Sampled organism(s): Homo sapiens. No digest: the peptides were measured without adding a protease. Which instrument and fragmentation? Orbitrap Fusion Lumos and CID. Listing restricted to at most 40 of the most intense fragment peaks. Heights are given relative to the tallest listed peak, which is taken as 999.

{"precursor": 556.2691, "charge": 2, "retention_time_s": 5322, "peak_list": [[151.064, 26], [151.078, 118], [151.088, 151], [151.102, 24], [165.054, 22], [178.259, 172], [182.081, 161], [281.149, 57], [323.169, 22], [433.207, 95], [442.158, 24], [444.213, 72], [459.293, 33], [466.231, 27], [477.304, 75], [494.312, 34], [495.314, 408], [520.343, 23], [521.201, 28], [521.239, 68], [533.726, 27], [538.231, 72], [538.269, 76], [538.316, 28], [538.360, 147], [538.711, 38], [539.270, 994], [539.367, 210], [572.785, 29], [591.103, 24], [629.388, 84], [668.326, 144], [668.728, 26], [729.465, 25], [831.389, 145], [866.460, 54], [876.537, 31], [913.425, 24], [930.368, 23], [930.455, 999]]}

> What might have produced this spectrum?
1. [Gln->pyro-Glu]-QTDNIIYVY (prob. 0.99)

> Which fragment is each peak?
y1 (182.081), y2 (281.149), y3 (444.213), b4 (442.158), b6 (668.326), b7 (831.389), b8 (930.455), b8-NH3 (913.425)

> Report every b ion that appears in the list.
b4, b6, b7 and b8.

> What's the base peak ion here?
That's b8 at m/z 930.455, in other words the first 8 residues (QTDNIIYV), charge 1+.

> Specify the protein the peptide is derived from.
Intraflagellar transport protein 172 homolog (IFT172, Q9UG01), residues 85 to 93.

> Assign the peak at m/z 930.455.
That's b8 at m/z 930.455, in other words the first 8 residues (QTDNIIYV), charge 1+.